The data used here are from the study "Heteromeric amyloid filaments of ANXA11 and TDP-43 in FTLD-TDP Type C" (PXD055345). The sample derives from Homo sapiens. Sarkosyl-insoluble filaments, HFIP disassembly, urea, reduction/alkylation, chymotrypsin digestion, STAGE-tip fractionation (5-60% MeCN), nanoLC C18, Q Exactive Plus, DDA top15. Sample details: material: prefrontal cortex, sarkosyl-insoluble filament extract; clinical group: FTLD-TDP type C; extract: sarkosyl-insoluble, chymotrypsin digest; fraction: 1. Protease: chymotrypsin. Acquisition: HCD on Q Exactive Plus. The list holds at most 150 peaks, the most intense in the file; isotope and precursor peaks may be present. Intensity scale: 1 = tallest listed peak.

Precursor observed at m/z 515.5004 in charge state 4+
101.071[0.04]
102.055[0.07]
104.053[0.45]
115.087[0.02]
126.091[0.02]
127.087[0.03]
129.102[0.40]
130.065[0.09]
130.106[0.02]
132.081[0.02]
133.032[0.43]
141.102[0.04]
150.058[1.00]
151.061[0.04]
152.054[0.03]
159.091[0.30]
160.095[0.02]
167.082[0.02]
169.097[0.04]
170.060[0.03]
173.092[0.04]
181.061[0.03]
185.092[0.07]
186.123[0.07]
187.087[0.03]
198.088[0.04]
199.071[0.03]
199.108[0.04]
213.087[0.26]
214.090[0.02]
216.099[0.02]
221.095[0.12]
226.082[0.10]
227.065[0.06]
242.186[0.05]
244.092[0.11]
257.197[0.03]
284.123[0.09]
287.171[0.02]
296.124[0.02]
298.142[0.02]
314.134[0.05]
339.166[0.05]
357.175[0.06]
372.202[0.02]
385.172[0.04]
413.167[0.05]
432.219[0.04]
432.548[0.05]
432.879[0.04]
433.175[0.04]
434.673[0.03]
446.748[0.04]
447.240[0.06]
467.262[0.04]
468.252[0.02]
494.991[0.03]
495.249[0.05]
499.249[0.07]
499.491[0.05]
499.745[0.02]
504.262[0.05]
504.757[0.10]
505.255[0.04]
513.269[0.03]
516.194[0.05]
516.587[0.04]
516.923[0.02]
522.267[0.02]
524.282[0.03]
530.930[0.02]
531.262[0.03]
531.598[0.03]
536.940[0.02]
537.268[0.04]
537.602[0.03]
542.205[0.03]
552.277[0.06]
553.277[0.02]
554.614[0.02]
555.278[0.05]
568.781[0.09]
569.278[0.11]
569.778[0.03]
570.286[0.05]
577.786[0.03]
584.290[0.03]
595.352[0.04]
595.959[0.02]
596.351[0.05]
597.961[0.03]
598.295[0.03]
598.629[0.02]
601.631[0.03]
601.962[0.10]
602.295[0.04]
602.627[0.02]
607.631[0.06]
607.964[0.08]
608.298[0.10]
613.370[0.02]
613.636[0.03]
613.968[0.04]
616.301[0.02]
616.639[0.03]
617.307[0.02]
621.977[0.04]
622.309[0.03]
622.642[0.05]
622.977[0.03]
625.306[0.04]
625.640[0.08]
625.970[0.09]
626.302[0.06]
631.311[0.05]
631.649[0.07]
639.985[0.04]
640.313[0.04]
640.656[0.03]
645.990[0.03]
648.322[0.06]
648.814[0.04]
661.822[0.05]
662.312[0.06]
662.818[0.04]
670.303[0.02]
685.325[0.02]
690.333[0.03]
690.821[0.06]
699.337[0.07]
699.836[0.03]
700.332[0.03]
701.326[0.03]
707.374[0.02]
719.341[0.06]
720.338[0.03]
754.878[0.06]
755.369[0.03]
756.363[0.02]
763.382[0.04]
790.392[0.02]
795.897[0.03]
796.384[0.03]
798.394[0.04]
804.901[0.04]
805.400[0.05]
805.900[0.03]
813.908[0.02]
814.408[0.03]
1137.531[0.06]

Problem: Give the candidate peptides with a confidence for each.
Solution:
* QDIKKPAEDEWGKTPDAM 0.99

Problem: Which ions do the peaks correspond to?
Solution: 101.071 -> a1, 102.055 -> E immonium, 104.053 -> M immonium, 141.102 -> internal-PA-CO, 150.058 -> y1, 151.061 -> y1 13C, 159.091 -> W immonium, 160.095 -> W immonium 13C, 169.097 -> internal-PA, 185.092 -> internal-PD-CO, 186.123 -> internal-GK, 199.108 -> internal-TP, 213.087 -> internal-PD, 214.090 -> internal-PD 13C, 216.099 -> a2, 221.095 -> y2, 226.082 -> b2-H2O, 227.065 -> b2-NH3, 242.186 -> internal-IK, 244.092 -> b2, 257.197 -> internal-KK, 284.123 -> internal-PDA, 287.171 -> internal-GKT, 296.124 -> internal-TPD-H2O, 298.142 -> internal-PAE, 314.134 -> internal-TPD, 339.166 -> b3-H2O, 357.175 -> b3, 372.202 -> internal-WGK, 385.172 -> internal-TPDA, 413.167 -> internal-PAED, 433.175 -> y4, 446.748 -> b8-H2O 2+, 447.240 -> b8-NH3 2+, 467.262 -> b4-H2O, 468.252 -> b4-NH3, 504.262 -> b9-H2O 2+, 504.757 -> b9-NH3 2+, 505.255 -> b9-NH3 2+ 13C, 513.269 -> b9 2+, 542.205 -> internal-PAEDE, 568.781 -> b10-H2O 2+, 569.278 -> b10-NH3 2+, 569.778 -> b10-NH3 2+ 13C, 577.786 -> b10 2+, 595.352 -> b5-H2O, 613.370 -> b5, 613.636 -> b16 3+, 613.968 -> b16 3+ 13C, 661.822 -> b11-H2O 2+, 662.312 -> y6, 690.333 -> b12-H2O 2+, 690.821 -> b12-NH3 2+, 699.337 -> b12 2+, 699.836 -> b12 2+ 13C, 700.332 -> b12 2+ 13C2, 701.326 -> y7-H2O, 719.341 -> y7, 720.338 -> y7 13C, 754.878 -> b13-NH3 2+, 763.382 -> b13 2+, 804.901 -> b14-H2O 2+, 805.400 -> b14-NH3 2+, 805.900 -> b14-NH3 2+ 13C, 813.908 -> b14 2+, 814.408 -> b14 2+ 13C, 1137.531 -> b10-NH3

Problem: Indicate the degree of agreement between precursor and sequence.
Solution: The error is -0.2 ppm relative to the theoretical m/z of 515.5005.

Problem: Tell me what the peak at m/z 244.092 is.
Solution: Identity of m/z 244.092: b2 - the first 2 residues (QD), charge 1+.

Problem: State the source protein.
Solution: Ferritin light chain (FTL, P02792), residues 80 to 97.